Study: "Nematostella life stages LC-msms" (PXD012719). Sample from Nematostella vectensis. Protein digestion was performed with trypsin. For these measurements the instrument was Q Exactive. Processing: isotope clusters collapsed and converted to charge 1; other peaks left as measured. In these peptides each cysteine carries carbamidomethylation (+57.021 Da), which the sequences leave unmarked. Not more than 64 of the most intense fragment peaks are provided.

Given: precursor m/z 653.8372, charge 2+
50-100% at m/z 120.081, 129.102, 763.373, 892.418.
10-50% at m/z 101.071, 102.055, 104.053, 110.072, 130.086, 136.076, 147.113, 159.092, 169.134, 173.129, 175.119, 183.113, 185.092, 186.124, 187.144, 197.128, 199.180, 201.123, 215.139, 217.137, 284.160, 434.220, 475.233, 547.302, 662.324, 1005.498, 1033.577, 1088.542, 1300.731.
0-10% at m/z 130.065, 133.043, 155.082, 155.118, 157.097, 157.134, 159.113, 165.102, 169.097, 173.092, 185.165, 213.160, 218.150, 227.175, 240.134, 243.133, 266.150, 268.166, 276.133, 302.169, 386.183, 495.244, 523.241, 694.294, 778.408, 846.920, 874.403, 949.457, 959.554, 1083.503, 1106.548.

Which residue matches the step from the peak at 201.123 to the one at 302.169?
The gap comes to 101.046. The residue that fits is threonine (T), residue mass 101.048.

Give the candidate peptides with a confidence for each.
LSTLETDLGAMR - 0.99

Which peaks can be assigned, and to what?
175.119  y1
434.220  y4
547.302  y5
662.324  y6
763.373  y7
892.418  y8
1005.498  y9
1106.548  y10
201.123  b2
302.169  b3
874.403  y8-H2O
1088.542  y10-H2O
183.113  b2-H2O
284.160  b3-H2O
173.129  a2
102.055  imm(E)
104.053  imm(M)

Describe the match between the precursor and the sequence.
m/z calculated: 653.8372. Resulting error: 0.0 ppm.